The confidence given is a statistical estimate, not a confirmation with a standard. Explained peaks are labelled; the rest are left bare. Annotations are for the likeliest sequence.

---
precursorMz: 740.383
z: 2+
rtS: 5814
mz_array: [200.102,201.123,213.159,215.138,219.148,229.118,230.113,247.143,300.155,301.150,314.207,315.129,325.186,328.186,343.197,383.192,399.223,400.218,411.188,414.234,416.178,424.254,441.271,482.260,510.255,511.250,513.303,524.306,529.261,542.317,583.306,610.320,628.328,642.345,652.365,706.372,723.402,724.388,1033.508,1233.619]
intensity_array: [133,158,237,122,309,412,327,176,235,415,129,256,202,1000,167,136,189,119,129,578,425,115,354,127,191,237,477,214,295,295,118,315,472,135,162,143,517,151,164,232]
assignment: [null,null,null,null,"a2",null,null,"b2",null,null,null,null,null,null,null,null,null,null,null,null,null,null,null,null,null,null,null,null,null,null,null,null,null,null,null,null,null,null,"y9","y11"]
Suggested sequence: FVSIEEIEAIDSK
Probability correct: 0.30
Neutral mass: 1478.751 Da

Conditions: Experimental condition: organism: Saccharomyces cerevisiae. Proteins were subjected to digestion with trypsin. Fragmentation | HCD.